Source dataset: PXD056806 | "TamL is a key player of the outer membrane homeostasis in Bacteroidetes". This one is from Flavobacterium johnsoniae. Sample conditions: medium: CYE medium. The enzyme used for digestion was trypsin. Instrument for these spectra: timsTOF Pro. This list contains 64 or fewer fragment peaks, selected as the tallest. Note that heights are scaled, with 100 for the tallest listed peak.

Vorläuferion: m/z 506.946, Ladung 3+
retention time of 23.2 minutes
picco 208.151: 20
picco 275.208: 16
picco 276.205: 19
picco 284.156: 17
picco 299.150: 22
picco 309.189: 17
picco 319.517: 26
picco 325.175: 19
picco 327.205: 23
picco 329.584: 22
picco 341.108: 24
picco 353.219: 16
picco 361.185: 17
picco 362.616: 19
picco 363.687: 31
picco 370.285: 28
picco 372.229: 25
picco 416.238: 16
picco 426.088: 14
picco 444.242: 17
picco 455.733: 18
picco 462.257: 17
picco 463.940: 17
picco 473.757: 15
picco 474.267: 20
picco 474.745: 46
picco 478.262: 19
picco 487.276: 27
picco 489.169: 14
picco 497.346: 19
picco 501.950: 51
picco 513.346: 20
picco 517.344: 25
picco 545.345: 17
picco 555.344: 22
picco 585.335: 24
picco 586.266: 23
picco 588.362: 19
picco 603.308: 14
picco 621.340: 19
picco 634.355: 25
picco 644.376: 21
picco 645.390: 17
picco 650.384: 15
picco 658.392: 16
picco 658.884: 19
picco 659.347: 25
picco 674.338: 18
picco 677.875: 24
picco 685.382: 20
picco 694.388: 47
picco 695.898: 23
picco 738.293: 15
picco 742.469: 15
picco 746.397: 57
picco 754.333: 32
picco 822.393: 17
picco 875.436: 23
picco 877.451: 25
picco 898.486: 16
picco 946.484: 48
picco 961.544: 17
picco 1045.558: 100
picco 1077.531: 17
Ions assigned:
- y2, 275.21
- y4, 517.34
- y6, 746.40
- y7, 875.44
- y8, 946.48
- y9, 1045.56
- y12++, 694.39
- b3, 361.19
- b4, 474.27
- b6, 644.38
- b8++, 444.24
- y11-H2O++, 621.34
- y12-H2O++, 685.38
Assignment: MKTLVAENDELKK (prob. 99%)
Modifications: none
Molecular formula: C65H115N17O22S
Matched intensity: 28%
Backbone bonds with an ion: 9 of 12
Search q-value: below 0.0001
Order not fixed by the main ion series: K2-T3, E10-L11